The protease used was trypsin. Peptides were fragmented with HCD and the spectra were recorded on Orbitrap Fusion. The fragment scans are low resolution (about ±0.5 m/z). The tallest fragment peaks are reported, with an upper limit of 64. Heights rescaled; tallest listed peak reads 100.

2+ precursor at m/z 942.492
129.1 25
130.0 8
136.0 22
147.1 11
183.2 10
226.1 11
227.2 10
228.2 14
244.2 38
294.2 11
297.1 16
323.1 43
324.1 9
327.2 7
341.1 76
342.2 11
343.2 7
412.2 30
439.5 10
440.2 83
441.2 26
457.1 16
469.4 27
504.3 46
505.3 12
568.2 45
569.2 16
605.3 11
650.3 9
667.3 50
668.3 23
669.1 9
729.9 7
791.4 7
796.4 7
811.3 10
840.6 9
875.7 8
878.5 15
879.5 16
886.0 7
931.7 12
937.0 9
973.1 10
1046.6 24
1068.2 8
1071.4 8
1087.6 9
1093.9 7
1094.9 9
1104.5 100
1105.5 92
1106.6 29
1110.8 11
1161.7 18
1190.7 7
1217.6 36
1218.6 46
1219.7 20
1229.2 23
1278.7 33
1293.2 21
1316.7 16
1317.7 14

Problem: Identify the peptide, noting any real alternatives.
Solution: [-17.0265]-QTQVQVLPESGETPLFK
Reliability: 99%
Could also be: none

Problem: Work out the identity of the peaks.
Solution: 1104.5 -> y10, 440.2 -> b4, 341.1 -> b3, 667.3 -> b6, 504.3 -> y4, 568.2 -> b5, 323.1 -> b3-H2O, 1217.6 -> y11, 412.2 -> a4, 441.2 -> b4 isotope, 129.1 -> y1-H2O, 668.3 -> b6 isotope, 1316.7 -> y12, 569.2 -> b5 isotope, 878.5 -> y8, 1317.7 -> y12 isotope, 505.3 -> y4 isotope, 147.1 -> y1, 605.3 -> y5, 294.2 -> y2, 650.3 -> b6-NH3, 791.4 -> y7

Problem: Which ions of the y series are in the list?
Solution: y1, y2, y4, y5, y7, y8, y10, y11 and y12.

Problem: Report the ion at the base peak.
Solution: m/z 1104.5, ion y10, the last 10 residues (PESGETPLFK), charge 1+.

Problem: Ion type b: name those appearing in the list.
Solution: b3, b4, b5 and b6.